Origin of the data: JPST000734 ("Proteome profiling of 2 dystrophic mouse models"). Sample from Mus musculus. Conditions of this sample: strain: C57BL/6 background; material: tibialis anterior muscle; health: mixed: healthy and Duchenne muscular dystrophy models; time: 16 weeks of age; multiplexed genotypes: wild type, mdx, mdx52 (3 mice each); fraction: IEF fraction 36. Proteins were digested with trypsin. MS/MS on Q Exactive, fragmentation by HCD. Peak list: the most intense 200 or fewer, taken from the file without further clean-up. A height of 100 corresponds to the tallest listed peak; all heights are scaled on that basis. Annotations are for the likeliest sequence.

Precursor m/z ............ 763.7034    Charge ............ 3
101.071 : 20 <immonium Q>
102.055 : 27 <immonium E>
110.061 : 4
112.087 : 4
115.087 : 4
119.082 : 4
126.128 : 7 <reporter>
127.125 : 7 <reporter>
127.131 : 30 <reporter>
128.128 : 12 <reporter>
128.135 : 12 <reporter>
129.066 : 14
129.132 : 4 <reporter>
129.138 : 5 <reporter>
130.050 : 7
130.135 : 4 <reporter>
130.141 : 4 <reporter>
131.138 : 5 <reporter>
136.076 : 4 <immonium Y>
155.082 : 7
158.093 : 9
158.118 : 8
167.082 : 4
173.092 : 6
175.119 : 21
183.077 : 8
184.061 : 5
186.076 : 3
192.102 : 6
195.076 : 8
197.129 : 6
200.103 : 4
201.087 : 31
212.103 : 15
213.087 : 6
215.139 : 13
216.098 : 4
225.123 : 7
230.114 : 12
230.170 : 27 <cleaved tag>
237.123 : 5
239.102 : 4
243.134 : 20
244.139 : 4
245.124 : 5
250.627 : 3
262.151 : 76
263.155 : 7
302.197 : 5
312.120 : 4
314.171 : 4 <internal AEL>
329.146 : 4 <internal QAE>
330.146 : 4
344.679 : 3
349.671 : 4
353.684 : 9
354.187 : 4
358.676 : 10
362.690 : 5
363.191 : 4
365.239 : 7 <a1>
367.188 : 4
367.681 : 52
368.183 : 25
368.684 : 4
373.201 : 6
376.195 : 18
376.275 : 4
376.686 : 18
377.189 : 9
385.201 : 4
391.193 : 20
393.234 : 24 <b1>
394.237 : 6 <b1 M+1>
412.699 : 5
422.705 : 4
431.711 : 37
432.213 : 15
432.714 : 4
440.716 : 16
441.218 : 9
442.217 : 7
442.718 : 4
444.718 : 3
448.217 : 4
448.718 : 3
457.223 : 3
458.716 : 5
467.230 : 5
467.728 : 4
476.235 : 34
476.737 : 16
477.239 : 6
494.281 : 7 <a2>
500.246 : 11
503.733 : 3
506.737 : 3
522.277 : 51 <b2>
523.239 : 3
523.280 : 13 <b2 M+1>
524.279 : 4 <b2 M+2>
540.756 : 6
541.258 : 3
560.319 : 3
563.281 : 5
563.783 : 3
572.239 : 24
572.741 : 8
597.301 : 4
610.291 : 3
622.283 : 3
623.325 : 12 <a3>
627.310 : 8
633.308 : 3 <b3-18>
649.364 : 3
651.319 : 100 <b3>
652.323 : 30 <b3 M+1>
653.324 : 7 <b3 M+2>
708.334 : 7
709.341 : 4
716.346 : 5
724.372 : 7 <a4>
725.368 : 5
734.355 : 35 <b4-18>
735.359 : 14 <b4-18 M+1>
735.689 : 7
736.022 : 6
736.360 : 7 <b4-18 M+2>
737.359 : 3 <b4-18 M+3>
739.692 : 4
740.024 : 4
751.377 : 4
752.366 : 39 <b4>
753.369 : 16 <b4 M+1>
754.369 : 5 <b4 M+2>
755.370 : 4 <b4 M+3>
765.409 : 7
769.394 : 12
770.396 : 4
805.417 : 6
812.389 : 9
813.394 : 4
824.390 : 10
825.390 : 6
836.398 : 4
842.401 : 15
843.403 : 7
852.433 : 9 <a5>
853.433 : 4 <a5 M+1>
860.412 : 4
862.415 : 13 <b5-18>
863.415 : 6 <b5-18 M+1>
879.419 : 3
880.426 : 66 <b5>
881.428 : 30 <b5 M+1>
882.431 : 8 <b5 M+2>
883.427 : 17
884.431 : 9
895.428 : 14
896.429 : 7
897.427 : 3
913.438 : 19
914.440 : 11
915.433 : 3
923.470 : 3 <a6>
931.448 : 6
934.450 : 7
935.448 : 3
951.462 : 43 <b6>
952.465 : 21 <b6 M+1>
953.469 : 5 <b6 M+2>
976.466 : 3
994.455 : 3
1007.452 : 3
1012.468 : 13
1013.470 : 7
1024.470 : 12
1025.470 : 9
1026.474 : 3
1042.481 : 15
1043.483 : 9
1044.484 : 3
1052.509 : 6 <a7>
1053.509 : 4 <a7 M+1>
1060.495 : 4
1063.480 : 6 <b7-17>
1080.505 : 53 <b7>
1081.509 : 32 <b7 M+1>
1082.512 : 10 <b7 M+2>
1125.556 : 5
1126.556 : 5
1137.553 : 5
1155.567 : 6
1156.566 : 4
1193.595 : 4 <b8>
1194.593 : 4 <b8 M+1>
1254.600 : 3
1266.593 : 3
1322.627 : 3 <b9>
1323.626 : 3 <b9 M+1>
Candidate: [TMT6plex]-YEETQAELEC[Carbamidomethyl]SQK[TMT6plex]ES
Match probability: 0.45
Other possibilities: [TMT6plex]-YEETQAELESC[Carbamidomethyl]QK[TMT6plex]ES, probability 0.30
The order of two neighbouring residues is in doubt.